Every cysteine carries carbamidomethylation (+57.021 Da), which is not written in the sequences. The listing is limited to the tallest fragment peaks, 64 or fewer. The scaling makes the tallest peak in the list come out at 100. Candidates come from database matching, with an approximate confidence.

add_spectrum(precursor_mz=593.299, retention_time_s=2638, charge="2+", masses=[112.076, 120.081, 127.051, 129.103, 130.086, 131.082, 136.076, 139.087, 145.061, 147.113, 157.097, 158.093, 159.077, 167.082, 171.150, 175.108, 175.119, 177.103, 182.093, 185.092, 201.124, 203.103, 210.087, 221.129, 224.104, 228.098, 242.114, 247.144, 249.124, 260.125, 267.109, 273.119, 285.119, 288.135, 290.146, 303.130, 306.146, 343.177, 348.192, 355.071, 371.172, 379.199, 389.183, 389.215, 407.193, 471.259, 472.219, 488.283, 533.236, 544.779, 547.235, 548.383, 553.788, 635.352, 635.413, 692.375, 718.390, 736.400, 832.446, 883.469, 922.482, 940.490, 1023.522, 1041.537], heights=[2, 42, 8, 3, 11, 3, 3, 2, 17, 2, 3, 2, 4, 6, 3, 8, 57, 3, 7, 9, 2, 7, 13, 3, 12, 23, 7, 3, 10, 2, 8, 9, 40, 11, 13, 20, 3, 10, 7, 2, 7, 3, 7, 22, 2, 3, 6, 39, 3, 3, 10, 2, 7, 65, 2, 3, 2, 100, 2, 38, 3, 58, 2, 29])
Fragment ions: 120.081 is imm F; 131.082 is internal-TG-CO; 145.061 is b(1); 158.093 is y(1)-NH3; 159.077 is internal-TG; 175.119 is y(1); 221.129 is internal-FT-CO; 228.098 is b(2)-H2O; 247.144 is internal-FV; 249.124 is internal-FT; 273.119 is y(2)-NH3; 285.119 is b(3)-H2O; 288.135 is internal-TGF-H2O; 290.146 is y(2); 303.130 is b(3); 306.146 is internal-TGF; 348.192 is internal-TFV; 389.215 is y(3); 407.193 is internal-TGFT; 471.259 is y(4)-NH3; 488.283 is y(4); 533.236 is b(5)-H2O; 635.352 is y(5); 718.390 is y(6)-H2O; 736.400 is y(6); 883.469 is y(7); 922.482 is y(8)-H2O; 940.490 is y(8); 1023.522 is y(9)-H2O; 1041.537 is y(9)
Assignment: (carb)-TTGFTFVVDR (strong, 90%)
Modifications: carbamylation on the N-terminus; Chemical formula: C53H80N14O17; Theoretical neutral mass: 1184.5826 Da; Cleavages seen: 9 of 9; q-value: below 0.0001; Species: Mus musculus; Measured neutral mass: 1184.583 Da; Order not fixed by the main ion series: none

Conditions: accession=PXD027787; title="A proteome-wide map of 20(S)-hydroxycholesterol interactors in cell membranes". Sample origin: Mus musculus. Enzyme: trypsin. Note that fragmentation was by HCD.